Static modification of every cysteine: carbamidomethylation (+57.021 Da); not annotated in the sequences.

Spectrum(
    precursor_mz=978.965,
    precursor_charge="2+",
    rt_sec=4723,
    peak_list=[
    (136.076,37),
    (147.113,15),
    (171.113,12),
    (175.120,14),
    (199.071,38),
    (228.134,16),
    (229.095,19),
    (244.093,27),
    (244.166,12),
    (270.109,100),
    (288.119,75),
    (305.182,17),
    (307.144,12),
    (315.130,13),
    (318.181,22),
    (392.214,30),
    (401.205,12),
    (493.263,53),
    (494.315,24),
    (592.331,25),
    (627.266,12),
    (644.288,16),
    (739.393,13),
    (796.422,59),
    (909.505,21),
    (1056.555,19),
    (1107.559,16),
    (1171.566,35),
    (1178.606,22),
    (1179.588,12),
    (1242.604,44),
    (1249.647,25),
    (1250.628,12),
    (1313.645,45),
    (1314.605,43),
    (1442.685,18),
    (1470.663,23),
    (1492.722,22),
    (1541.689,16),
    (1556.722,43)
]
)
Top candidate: DTAINEAADM[Oxidation]LGFVTSGTK
Conf.: secure, 99%
Alternatives: n/a
PTMs: oxidation on M10 | Molecular formula: C82H133N21O32S | Monoisotopic mass: 1955.9146 Da | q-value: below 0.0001 | Protein: Profilin (PFN1, D8LT76) | Taxon: Ectocarpus siliculosus | Order taken from the database: D1-A3, D9-M10, G17-T18
Peaks accounted for: 147.113: y1, 171.113: int. LG, 199.071: b2-H2O, 228.134: int. IN, 244.093: int. NE, 270.109: b3-H2O, 288.119: b3, 305.182: y3, 315.130: int. NEA, 318.181: int. LGF, 392.214: y4, 401.205: b4, 493.263: y5, 592.331: y6, 627.266: b6-NH3, 644.288: b6, 739.393: y7, 796.422: y8, 909.505: y9, 1171.566: y11, 1178.606: y12-CH4SO, 1242.604: y12, 1249.647: y13-CH4SO, 1313.645: y13, 1442.685: y14, 1492.722: y15-CH4SO, 1556.722: y15

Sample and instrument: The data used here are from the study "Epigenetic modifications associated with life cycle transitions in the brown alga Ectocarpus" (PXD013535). Organism: Ectocarpus siliculosus. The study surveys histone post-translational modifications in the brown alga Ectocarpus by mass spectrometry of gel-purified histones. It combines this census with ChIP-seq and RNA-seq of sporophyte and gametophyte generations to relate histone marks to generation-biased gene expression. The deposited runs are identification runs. Sample details: strain: Ec32; material: histones from isolated nuclei; extract: acid-extracted histones, SDS-PAGE gel band, protease digest. Digestion of the proteins employed trypsin. Tandem mass spectra were obtained on Q Exactive HF-X by means of HCD fragmentation.